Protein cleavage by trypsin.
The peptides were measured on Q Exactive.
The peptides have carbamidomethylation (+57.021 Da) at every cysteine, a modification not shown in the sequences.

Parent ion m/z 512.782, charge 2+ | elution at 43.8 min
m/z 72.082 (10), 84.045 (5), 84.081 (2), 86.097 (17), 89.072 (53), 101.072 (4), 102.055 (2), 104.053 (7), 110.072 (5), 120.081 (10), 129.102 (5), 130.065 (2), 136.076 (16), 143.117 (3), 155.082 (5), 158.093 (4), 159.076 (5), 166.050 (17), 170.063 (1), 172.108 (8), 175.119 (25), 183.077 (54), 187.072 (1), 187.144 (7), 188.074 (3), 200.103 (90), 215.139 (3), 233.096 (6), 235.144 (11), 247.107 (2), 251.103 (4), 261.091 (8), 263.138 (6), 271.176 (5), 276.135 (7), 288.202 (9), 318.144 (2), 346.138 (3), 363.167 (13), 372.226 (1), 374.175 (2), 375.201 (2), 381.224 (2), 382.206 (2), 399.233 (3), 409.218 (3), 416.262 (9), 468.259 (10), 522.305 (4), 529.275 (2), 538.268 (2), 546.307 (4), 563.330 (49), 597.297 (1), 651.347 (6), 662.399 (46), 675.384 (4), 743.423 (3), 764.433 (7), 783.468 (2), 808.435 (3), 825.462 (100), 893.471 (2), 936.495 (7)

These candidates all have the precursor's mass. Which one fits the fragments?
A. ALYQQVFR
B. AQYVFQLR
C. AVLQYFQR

Best fit: B

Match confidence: 0.99
Ion assignments: y(6) 825.462, b(2) 200.103, b(2)-NH3 183.077, y(4) 563.330, y(5) 662.399, y(1) 175.119, immonium L/I 86.097, immonium Y 136.076, b(3) 363.167, internal YV-CO 235.144, immonium F 120.081, immonium V 72.082, y(3) 416.262, y(2) 288.202, a(2) 172.108, y(7)-NH3 936.495, internal FQ 276.135, internal YV 263.138, immonium Q-NH3 84.045, y(2)-NH3 271.176, immonium Q 101.072, y(1)-NH3 158.093, y(4)-NH3 546.307, y(6)-NH3 808.435, y(3)-NH3 399.233, b(3)-NH3 346.138, internal QYVF 538.268, internal VFQ 375.201